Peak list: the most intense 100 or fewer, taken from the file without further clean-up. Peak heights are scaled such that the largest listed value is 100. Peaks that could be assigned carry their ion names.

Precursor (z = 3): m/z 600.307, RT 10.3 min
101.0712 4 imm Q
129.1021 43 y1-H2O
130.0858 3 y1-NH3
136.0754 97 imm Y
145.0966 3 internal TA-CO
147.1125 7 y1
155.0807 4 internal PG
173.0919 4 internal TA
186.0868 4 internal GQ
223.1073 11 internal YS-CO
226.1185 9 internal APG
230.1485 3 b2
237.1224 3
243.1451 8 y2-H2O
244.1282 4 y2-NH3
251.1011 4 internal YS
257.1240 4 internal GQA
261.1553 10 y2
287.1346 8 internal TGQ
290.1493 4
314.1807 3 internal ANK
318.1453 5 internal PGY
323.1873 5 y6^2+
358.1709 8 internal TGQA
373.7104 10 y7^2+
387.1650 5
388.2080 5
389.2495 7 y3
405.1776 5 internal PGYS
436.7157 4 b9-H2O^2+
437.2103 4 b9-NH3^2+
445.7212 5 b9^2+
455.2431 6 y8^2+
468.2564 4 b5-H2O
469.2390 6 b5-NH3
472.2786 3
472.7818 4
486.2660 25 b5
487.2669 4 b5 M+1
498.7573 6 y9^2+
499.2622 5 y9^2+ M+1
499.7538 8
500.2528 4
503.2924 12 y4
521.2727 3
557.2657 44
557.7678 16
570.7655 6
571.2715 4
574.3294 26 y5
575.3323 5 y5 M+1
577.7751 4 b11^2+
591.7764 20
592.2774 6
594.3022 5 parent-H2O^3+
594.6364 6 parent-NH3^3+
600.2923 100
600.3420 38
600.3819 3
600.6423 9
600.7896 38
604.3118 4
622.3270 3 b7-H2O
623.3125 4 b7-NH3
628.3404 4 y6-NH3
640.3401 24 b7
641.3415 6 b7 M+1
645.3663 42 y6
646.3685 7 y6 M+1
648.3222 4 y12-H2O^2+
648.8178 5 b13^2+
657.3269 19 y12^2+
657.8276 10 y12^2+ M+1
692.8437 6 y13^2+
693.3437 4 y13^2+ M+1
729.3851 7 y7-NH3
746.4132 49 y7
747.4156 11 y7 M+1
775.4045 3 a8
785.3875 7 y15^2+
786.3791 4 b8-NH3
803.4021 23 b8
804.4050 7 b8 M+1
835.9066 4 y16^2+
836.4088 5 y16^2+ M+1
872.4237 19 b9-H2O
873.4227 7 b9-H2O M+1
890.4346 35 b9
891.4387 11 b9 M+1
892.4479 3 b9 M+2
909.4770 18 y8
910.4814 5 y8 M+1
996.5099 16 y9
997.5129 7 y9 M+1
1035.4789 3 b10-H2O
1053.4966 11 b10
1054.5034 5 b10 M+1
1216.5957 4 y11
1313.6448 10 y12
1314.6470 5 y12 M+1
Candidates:
- KTGQAPGYSYTAANKNK (99%)
Modified residues: none
Chemical formula: C78H123N23O26
Calculated mass: 1797.9010 Da
Matched intensity: 71%
Protein: Cytochrome c (CYCS, P99999)
Location: 40-56
Precursor neutral mass: 1797.899 Da

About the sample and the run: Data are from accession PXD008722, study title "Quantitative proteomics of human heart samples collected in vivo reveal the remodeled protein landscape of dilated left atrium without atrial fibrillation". The sample material stems from Homo sapiens. Conditions of this sample: material: right atrium biopsy; clinical group: mitral valve regurgitation; fraction: 8. The proteins were cleaved with trypsin. The mass spectrometer used was Q Exactive, with HCD as the fragmentation method.